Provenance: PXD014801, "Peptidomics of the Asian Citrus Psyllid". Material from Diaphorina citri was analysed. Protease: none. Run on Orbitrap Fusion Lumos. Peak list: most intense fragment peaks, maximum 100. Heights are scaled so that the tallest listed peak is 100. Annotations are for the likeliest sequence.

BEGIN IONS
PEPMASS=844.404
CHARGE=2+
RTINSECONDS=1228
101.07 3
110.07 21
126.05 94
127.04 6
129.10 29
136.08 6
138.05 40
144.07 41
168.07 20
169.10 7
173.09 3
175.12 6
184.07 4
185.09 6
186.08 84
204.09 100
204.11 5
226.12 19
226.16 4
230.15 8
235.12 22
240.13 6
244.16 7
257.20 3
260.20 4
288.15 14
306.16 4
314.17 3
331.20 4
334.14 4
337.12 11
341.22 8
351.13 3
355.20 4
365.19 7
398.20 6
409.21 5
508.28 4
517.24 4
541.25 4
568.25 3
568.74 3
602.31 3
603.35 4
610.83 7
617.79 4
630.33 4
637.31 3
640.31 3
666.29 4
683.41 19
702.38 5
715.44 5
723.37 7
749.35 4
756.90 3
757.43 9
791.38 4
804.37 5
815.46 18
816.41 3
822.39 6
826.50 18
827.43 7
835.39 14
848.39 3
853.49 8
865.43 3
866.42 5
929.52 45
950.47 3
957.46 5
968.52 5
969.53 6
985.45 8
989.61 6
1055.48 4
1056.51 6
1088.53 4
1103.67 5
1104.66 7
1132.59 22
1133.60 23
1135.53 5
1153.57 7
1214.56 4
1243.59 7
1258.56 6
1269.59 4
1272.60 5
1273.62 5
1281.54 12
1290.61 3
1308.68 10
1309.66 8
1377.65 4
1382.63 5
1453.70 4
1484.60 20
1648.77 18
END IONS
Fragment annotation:
mz,ion
173.09,y_2 +PG
398.20,y_4 +PQ
866.42,y_8
1214.56,y_11 +YGQ
1382.63,y_13 +PA
1453.70,y_14 +A
235.12,b_2 +HP
306.16,b_3 +A
637.31,b_6 +PAY
822.39,b_8 +GQ
1290.61,b_12
288.15,b_3-H2O
804.37,b_8-H2O
1135.53,b_11-H2O
1272.60,b_12-H2O
749.35,b_14-H2O++
835.39,precursor-H2O++
101.07,imm(Q)
110.07,imm(H)
136.08,imm(Y)
First choice: HPAPAYGQPAYHPQPG (fairly high, 90%)
Formula: C78H106N22O21; Share of listed intensity explained: 13%; Backbone bonds with an ion: 7 of 15; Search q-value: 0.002; Precursor neutral mass: 1686.793 Da